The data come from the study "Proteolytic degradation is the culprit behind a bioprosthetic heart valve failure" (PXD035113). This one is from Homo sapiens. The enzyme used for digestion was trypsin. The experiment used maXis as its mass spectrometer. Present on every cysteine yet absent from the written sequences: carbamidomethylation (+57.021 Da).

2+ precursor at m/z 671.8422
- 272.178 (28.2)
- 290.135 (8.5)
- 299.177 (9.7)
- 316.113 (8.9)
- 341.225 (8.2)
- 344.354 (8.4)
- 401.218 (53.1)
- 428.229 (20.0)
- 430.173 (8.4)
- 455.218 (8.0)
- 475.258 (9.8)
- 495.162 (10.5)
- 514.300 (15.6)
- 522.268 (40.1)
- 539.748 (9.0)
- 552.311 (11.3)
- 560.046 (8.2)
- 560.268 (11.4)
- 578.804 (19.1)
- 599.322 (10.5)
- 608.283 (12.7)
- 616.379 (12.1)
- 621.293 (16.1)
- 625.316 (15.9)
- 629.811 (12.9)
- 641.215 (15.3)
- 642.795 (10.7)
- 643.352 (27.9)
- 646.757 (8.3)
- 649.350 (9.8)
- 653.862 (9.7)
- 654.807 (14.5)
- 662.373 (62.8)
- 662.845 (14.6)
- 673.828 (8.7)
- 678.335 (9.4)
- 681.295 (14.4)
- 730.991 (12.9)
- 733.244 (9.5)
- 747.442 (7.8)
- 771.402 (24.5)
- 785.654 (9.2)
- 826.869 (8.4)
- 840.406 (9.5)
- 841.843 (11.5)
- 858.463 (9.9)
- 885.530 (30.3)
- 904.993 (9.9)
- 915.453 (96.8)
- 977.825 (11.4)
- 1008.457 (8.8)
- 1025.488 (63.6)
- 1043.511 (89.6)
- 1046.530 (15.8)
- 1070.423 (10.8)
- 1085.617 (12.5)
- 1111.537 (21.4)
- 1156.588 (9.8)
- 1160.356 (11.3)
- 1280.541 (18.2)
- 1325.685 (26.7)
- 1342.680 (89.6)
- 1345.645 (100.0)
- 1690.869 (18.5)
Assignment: WLQGSQELPRE - 0.99
PTMs: none; Elemental formula: C59H91N17O19; Calculated mass: 1341.6677 Da; Precursor error: +1.6 ppm; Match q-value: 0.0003; Precursor neutral mass: 1341.670 Da; Cleavage: one end was not made by the enzyme; Order not fixed by the main ion series: G4-S5, P9-E11
Fragment matches: 915.45 is y8, 1043.51 is y9, 1342.68 is precursor, 1025.49 is y9-H2O, 401.22 is y3, 522.27 is y9++, 272.18 is a2, 643.35 is y5, 771.40 is y6, 428.23 is b3, 578.80 is y10++, 514.30 is y4, 662.85 is precursor-H2O++, 1156.59 is y10, 840.41 is y7-H2O